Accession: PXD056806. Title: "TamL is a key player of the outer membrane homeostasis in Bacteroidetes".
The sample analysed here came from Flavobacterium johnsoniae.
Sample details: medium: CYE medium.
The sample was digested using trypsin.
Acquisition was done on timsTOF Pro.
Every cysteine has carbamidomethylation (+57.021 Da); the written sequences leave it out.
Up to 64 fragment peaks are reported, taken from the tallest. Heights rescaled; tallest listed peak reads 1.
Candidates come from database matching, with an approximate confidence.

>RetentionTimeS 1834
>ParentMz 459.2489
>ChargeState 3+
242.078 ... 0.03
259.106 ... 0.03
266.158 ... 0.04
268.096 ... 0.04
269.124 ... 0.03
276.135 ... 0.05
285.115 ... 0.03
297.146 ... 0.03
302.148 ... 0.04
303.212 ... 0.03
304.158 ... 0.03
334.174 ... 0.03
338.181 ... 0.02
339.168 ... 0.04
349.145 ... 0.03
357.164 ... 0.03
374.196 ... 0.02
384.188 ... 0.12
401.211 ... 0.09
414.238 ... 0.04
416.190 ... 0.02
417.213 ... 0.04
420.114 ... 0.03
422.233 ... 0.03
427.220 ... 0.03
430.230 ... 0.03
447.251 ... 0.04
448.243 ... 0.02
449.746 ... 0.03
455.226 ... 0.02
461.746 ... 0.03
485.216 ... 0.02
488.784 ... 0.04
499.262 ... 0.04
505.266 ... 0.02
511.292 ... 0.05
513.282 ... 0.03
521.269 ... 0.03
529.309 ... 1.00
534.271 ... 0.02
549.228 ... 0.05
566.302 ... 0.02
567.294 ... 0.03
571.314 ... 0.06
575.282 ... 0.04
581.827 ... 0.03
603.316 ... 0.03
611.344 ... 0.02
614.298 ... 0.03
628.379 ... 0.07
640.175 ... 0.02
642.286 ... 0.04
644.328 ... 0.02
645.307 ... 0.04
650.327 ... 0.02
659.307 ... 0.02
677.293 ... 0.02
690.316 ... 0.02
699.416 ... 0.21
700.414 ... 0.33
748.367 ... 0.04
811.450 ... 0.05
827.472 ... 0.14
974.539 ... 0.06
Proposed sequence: SQSVFQAVPERK, probability 0.99
Modifications: none
Molecular formula: C60H98N18O19
Calculated monoisotopic mass: 1374.7256 Da
Mass error: -0.5 ppm
Matched intensity: 51%
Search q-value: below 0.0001
Residues whose order the peaks leave open: S1-V4, P9-E10, R11-K12
Interpreted peaks: {"276.135": "internal-FQ", "285.115": "b3-H2O", "303.212": "y2", "334.174": "internal-SVF", "384.188": "b4-H2O", "414.238": "y7++", "511.292": "y4-H2O", "529.309": "y4", "611.344": "y5-NH3", "628.379": "y5", "659.307": "b6-H2O", "699.416": "y6", "748.367": "b7", "827.472": "y7", "974.539": "y8"}